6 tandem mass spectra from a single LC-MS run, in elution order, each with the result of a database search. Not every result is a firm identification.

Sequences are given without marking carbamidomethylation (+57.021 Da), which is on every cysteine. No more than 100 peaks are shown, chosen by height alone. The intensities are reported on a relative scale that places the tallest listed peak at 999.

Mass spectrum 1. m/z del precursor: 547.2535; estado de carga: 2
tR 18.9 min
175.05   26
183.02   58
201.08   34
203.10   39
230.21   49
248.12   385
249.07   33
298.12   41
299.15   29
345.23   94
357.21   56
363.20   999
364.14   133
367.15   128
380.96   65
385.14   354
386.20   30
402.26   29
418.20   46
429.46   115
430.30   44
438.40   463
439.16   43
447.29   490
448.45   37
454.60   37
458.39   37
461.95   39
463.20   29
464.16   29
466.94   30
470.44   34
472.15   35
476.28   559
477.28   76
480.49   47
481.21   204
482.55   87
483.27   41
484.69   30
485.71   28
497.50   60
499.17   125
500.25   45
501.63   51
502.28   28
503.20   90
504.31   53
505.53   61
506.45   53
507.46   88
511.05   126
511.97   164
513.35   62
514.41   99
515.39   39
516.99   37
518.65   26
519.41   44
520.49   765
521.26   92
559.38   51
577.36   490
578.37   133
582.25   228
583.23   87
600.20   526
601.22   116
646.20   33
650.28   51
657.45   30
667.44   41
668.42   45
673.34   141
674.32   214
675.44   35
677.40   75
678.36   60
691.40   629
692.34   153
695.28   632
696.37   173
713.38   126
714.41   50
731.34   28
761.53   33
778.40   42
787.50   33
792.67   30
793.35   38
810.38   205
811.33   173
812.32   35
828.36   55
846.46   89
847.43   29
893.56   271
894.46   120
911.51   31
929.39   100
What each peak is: y3 at 363.20 | y6 at 691.40 | y4 at 476.28 | b6-18 at 600.20 | y5 at 577.36 | y8^2 at 447.29 | y2 at 248.12 | b4-18 at 385.14 | y8 at 893.56 | y6-17 at 674.32 | y6+i at 692.34 | y6-18 at 673.34 | y3+i at 364.14 | y5+i at 578.37 | b7-18 at 713.38 | b5-18 at 499.17 | y8+i at 894.46 | b9-18 at 929.39 | y3-18 at 345.23 | b8 at 846.46 | y4+i at 477.28 | b2-18 at 183.02 | b8-18 at 828.36 | y5-18 at 559.38 | y2-18 at 230.21 | y7 at 778.40 | b3-18 at 298.12 | y6-17+i at 675.44 | b2 at 201.08 | b8+i at 847.43 | b7 at 731.34
First choice: EAN(+0.98)SNTIDTK 0.98
Calculated monoisotopic mass: 1092.4935 Da | Matched intensity: 52% | Stretches of unproven order: E1-A2, T9-K10

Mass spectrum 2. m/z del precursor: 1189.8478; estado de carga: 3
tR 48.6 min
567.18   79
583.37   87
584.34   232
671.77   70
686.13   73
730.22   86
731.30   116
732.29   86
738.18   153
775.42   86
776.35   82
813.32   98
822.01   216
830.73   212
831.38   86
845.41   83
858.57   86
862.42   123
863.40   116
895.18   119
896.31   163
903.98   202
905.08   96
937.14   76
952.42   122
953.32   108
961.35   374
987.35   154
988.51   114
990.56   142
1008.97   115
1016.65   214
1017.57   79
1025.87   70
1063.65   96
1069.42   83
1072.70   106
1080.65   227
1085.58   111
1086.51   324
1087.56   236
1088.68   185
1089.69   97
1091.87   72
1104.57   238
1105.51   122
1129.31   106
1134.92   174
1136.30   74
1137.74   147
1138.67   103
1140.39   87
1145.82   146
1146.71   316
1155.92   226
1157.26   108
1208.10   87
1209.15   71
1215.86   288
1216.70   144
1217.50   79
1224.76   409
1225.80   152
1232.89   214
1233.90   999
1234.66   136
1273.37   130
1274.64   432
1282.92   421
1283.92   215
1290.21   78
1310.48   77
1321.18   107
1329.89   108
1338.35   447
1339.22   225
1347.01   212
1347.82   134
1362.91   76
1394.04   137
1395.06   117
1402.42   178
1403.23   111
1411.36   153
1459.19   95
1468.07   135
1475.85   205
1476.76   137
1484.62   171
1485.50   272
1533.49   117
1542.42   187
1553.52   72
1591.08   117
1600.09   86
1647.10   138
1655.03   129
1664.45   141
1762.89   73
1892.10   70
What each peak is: y22^2 at 1282.92 | y16^2 at 961.35 | b9-17 or y9-18 at 1086.51 | y9 or b19^2 at 1104.57 | y21^2 or b21^2 at 1232.89 | y23^2 at 1347.01 | y15^2 at 903.98 | y25^2 at 1484.62 | b8-17 at 987.35 | y8 at 990.56 | y7 at 862.42 | b6-17 at 731.30 | b8-17+i at 988.51 | y6 at 775.42 | b6-18 at 730.22
First choice: QNQDDFQQVSSNQQNFGQNQQNQSGYHREN 0.90
Calculated monoisotopic mass: 3566.5180 Da | Matched intensity: 19% | Stretches of unproven order: Q1-D5, F6-Q7, V9-Q14, F16-N22, G25-N30

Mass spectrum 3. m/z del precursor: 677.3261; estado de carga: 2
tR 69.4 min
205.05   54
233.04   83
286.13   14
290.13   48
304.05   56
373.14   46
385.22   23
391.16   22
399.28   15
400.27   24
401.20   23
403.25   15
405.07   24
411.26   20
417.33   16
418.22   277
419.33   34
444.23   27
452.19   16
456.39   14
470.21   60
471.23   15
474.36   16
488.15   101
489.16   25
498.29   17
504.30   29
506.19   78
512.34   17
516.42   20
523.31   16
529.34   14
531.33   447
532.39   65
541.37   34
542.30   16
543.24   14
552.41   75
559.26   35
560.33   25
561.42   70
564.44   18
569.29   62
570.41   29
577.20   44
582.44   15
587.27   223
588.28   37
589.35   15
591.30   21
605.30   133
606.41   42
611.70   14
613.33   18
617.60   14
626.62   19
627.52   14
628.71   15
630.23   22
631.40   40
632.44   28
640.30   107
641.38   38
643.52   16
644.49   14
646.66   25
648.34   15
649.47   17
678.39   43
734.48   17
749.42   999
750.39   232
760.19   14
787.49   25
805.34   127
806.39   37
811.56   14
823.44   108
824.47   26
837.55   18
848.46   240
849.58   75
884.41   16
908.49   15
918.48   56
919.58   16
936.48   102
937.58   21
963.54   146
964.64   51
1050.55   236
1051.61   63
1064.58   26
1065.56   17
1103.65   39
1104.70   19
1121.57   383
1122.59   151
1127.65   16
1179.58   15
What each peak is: y6 at 749.42 | y4 at 531.33 | y10 at 1121.57 | y3 at 418.22 | y7 at 848.46 | y9 at 1050.55 | y6+i at 750.39 | b6-18 at 587.27 | y10+i at 1122.59 | y8 at 963.54 | b6 at 605.30 | b8-18 at 805.34 | b8 at 823.44 | b9 at 936.48 | b5-18 at 488.15 | b2 at 233.04 | b5 at 506.19 | y7+i at 849.58 | y10^2 at 561.42 | y4+i at 532.39 | y9+i at 1051.61 | b9-18 at 918.48 | b3 at 304.05 | a2 at 205.05 | y8+i at 964.64 | y2 at 290.13 | b4-18 at 373.14 | b6+i at 606.41 | y10-18 at 1103.65 | b6-18+i at 588.28 | b8-18+i at 806.39 | y3+i at 419.33 | b8+i at 824.47 | b10 at 1064.58 | y3-18 at 400.27 | b4 at 391.16 | b9+i at 937.58 | y10-18+i at 1104.70 | b10+i at 1065.56 | b9-18+i at 919.58
First choice: TMASDVAFIQDR 0.99
Calculated monoisotopic mass: 1352.6395 Da | Matched intensity: 78% | Stretches of unproven order: T1-M2, A7-F8, D11-R12

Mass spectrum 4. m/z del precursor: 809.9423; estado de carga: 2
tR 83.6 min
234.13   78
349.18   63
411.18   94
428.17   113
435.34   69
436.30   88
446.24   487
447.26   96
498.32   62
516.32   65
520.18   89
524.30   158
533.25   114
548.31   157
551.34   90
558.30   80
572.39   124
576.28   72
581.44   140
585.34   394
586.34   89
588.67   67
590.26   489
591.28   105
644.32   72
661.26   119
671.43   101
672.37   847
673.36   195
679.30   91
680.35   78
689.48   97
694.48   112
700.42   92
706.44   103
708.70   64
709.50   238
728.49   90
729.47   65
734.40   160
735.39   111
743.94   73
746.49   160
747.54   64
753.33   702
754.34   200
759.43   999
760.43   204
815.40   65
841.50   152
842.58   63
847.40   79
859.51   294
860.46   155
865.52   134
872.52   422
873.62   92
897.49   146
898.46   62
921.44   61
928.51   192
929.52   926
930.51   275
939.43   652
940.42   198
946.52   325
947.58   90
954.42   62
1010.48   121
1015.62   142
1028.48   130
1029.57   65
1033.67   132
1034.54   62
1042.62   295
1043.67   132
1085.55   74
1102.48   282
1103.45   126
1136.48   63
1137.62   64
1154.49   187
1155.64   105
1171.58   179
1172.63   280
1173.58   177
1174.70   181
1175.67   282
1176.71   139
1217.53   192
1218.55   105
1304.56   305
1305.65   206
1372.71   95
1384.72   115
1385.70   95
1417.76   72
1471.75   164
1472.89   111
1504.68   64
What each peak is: y7 at 759.43 | y9 at 929.52 | y6 at 672.37 | y8 at 872.52 | y5 at 585.34 | b9 at 946.52 | y10 at 1042.62 | b8 at 859.51 | y9+i at 930.51 | y7+i at 760.43 | y6+i at 673.36 | b9-18 at 928.51 | y11 at 1171.58 | b14 at 1471.75 | b7 at 746.49 | a5 at 548.31 | b8+i at 860.46 | b8-18 at 841.50 | b10-18 at 1015.62 | b10 at 1033.67 | y10+i at 1043.67 | b14+i at 1472.89 | b6-18 at 671.43 | b6 at 689.48 | b4 at 447.26 | b13 at 1372.71 | y8+i at 873.62 | b7-18 at 728.49 | b9+i at 947.58 | b5-18 at 558.30 | b5 at 576.28 | b7+i at 747.54 | b8-18+i at 842.58 | b10+i at 1034.54
First choice: FSVIELGISSPNQVK via the M+1 peak 0.85
Calculated monoisotopic mass: 1616.8774 Da | Matched intensity: 45% | Stretches of unproven order: F1-I4, P11-Q13

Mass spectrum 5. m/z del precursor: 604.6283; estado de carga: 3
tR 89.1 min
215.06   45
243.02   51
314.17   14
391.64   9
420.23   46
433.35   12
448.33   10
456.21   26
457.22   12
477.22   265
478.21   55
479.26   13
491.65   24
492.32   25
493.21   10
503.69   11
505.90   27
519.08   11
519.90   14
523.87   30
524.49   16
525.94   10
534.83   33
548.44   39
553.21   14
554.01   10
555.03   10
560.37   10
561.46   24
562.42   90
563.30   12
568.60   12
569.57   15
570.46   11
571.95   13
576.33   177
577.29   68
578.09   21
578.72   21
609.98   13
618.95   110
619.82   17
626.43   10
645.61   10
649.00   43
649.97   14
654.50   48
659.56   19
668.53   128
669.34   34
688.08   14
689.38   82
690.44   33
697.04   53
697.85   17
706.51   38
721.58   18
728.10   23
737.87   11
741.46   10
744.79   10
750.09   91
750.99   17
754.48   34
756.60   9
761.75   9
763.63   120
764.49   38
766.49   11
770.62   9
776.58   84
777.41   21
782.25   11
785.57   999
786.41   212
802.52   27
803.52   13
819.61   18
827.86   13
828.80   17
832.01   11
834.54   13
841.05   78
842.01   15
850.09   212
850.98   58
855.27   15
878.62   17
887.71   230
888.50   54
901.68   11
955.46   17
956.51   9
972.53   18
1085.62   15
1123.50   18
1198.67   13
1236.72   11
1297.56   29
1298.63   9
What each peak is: y15^2 at 785.57 | y5 at 477.22 | y16^2 at 850.09 | y6 at 576.33 | b12^2 at 668.53 | b11^2 at 618.95 | y14^2 at 750.09 | b10^2 at 562.42 | y15-18^2 at 776.58 | y7 at 689.38 | y16-18^2 at 841.05 | y6+i at 577.29 | y5+i at 478.21 | b13^2 at 697.04 | b2 at 243.02 | y4 at 420.23 | a2 at 215.06 | y12^2 at 649.00 | y13^2 at 706.51 | y7+i at 690.44 | b9^2 at 505.90 | y8 at 802.52 | b8^2 at 456.21 | y8+i at 803.52
First choice: IEASDLDEVLLVGGSTR and a calcium ion in place of two protons (+37.947 Da), position not fixed by the fragments 0.90

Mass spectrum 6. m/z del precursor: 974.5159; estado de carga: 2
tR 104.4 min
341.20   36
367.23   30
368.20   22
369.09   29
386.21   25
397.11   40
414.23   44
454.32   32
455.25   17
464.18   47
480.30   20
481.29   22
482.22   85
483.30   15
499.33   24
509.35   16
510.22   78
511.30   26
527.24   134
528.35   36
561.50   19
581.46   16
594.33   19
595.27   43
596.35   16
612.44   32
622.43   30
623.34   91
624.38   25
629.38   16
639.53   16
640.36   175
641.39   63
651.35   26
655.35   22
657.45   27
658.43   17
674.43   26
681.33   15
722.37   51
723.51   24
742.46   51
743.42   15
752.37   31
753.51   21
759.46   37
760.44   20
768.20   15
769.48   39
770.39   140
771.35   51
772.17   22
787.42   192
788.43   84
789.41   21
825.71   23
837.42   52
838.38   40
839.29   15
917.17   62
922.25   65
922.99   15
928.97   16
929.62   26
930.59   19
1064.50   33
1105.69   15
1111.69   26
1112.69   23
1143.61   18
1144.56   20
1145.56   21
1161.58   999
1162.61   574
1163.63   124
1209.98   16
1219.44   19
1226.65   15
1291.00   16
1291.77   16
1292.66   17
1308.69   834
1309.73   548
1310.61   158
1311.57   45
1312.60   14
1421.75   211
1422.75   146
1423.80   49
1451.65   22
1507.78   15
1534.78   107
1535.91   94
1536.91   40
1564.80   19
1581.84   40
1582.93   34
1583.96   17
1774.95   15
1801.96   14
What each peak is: y11 at 1161.58 | y12 at 1308.69 | y11+i at 1162.61 | y12+i at 1309.73 | y13 at 1421.75 | b7 at 787.42 | b6 at 640.36 | y13+i at 1422.75 | b7-17 at 770.39 | b5 at 527.24 | y14 at 1534.78 | y14+i at 1535.91 | b6-17 at 623.34 | b7+i at 788.43 | b5-17 at 510.22 | b6+i at 641.39 | y8 at 837.42 | y7 at 722.37 | b7-17+i at 771.35 | b4 at 414.23 | b15 at 1581.84 | b4-17 at 397.11 | b7-18 at 769.48 | a7 at 759.46 | b5+i at 528.35 | b15+i at 1582.93 | y10 at 1064.50 | a6 at 612.44 | b6-18 at 622.43 | y3 at 367.23 | b10 at 1111.69 | b5-17+i at 511.30 | y6 at 651.35 | a4 at 386.21 | b6-17+i at 624.38 | a5 at 499.33 | y7+i at 723.51 | b10+i at 1112.69 | b14-17 at 1451.65 | y4 at 480.30 | y5 at 594.33 | b11 at 1226.65
First choice: NAN(+0.98)ILIFPNLDAGNIGYK 0.70 / N(+0.98)ANILIFPNLDAGNIGYK 0.25

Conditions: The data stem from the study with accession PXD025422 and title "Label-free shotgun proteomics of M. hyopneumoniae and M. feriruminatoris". The study covers Mesomycoplasma hyopneumoniae 232 and Mycoplasma feriruminatoris. Washed cell pellets lysed in urea or SDS (FASP) buffer, reduced, alkylated, digested with Lys-C then trypsin, C18 desalted; nanoLC C18 120 min gradient on LTQ-Orbitrap Velos Pro, positive DDA top-20 CID. Sample conditions: strain: 232; material: cells; medium: Hayflick medium without glucose with 0.5% sodium pyruvate; time: 48 h growth. Peptides were generated by digestion with trypsin. Spectra were recorded on LTQ Orbitrap Velos using CID fragmentation. Fragment m/z values are accurate only to about 0.5.